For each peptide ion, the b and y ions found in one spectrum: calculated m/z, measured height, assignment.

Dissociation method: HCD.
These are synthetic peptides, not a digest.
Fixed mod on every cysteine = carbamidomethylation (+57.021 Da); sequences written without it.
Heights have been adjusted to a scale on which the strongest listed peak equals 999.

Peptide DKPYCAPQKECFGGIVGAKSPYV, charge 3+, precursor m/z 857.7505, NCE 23
118.086	50	y1
244.129	340	b2
281.150	60	y2
378.202	470	y3
465.234	230	y4
504.245	60	b4
593.329	70	y5
609.285	130	b10²⁺
664.276	70	b5
664.366	60	y6
689.300	130	b11²⁺
721.388	669	y7
735.313	250	b6
762.834	160	b12²⁺
791.345	160	b13²⁺
820.456	509	y8
876.398	669	b15²⁺
918.969	360	y17²⁺
925.932	529	b16²⁺
933.540	70	y9
954.488	240	y18²⁺
960.424	100	b8
989.961	170	b18²⁺
1034.503	180	y19²⁺
1047.583	190	y11
1054.009	220	b19²⁺
1088.519	100	b9
1097.525	480	b20²⁺
1116.035	50	y20²⁺
1164.561	999	y21²⁺
1194.652	70	y12
1217.562	50	b10

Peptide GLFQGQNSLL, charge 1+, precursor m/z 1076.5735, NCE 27
245.186	92	y2
318.181	425	b3
446.240	539	b4
503.261	448	b5
574.320	356	y5
631.320	964	b6
745.363	562	b7
759.400	505	y7
832.395	999	b8
906.468	494	y8
945.479	827	b9

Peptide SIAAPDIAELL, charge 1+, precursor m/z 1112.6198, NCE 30
132.102	40	y1
201.123	310	b2
245.186	90	y2
272.160	999	b3
343.198	659	b4
440.250	250	b5
555.277	200	b6
558.350	30	y5
739.398	130	b8
770.429	649	y7
841.467	150	y8
868.441	220	b9
981.525	70	b10

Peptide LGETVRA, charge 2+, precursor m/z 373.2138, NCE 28
171.113	150	b2
246.156	40	y2
300.155	30	b3
345.224	50	y3
446.272	210	y4
575.315	320	y5
632.336	999	y6

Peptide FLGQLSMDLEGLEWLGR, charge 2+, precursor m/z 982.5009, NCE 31
175.119	230	y1
232.140	360	y2
261.160	949	b2
318.181	170	b3
345.224	250	y3
446.240	350	b4
531.304	579	y4
559.324	100	b5
646.356	30	b6
660.346	340	y5
773.430	70	y6
830.452	819	y7
892.423	20	b8
959.495	490	y8
1072.579	559	y9
1187.605	529	y10
1318.646	420	y11
1405.678	999	y12
1518.762	370	y13
1703.842	110	y15

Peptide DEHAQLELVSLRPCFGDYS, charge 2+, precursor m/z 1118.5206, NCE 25
382.136	739	b3
453.173	789	b4
581.231	809	b5
588.230	30	y5
694.315	739	b6
823.358	749	b7
824.909	60	b14²⁺
845.313	719	y7
898.443	140	b15²⁺
926.954	90	b16²⁺
927.956	40	y16²⁺
936.442	659	b8
984.468	689	b17²⁺
996.486	699	y17²⁺
1001.415	519	y8
1035.510	979	b9
1061.007	320	y18²⁺
1065.999	480	b18²⁺
1114.499	190	y9
1122.543	130	b10
1201.531	999	y10
1235.627	60	b11
1300.599	270	y11
1391.728	190	b12
1413.683	180	y12
1542.726	80	y13

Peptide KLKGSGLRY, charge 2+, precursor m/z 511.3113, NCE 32
182.081	72	y1
242.186	124	b2
370.281	51	b3
390.722	360	y7²⁺
420.774	31	b8²⁺
447.264	82	y8²⁺
508.288	31	y4
595.320	93	y5
652.341	834	y6
780.436	999	y7
893.520	525	y8

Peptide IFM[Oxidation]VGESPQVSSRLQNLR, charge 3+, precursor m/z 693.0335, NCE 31
175.119	30	y1
261.160	90	b2
408.195	130	b3
487.281	20	y8²⁺
536.815	10	y9²⁺
649.370	140	y11²⁺
692.886	380	y12²⁺
757.408	140	y13²⁺
785.918	999	y14²⁺
835.453	709	y15²⁺
908.970	290	y16²⁺
982.505	40	y17²⁺

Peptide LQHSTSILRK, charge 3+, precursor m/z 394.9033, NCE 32
147.113	60	y1
208.653	50	y3²⁺
242.150	110	b2
265.195	60	y4²⁺
303.214	160	y2
308.711	50	y5²⁺
359.235	20	y6²⁺
379.209	140	b3
402.751	60	y7²⁺
416.298	999	y3
466.241	40	b4
471.280	390	y8²⁺
518.799	30	b9²⁺
529.382	370	y4
535.309	20	y9²⁺
567.289	20	b5
616.414	500	y5
654.321	70	b6
717.462	320	y6
804.494	699	y7

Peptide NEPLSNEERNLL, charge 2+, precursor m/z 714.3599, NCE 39
132.102	50	y1
244.093	310	b2
245.186	30	y2
341.146	170	b3
515.330	190	y4
541.262	50	b5
592.817	30	y10²⁺
644.373	280	y5
773.415	130	y6
887.458	230	y7
974.490	999	y8
1087.574	360	y9
1183.534	20	b10
1184.627	579	y10

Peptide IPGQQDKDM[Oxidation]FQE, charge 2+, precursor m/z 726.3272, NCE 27
148.060	20	y1
211.144	80	b2
268.166	20	b3
276.119	130	y2
396.224	50	b4
423.187	50	y3
515.237	30	b9²⁺
524.283	40	b5
570.223	20	y4
588.771	40	b10²⁺
639.310	70	b6
652.801	220	b11²⁺
669.785	999	y11²⁺
767.405	20	b7
813.345	20	y6
882.432	20	b8
928.372	30	y7
1029.467	40	b9
1056.430	30	y8
1176.535	50	b10
1241.510	70	y10
1338.563	20	y11

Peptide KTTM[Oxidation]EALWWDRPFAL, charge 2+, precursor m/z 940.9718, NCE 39
132.102	20	y1
203.139	40	y2
230.150	100	b2
331.198	50	b3
350.207	40	y3
447.260	260	y4
603.361	999	y5
607.276	30	b5
678.313	40	b6
718.388	250	y6
791.397	140	b7
904.468	589	y7
977.476	160	b8
1090.547	819	y8
1203.631	490	y9
1274.668	480	y10
1403.711	290	y11

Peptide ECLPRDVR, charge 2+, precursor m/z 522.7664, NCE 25
175.119	30	y1
274.187	999	y2
290.081	10	b2
458.245	80	y7²⁺
771.345	949	b6
870.414	20	b7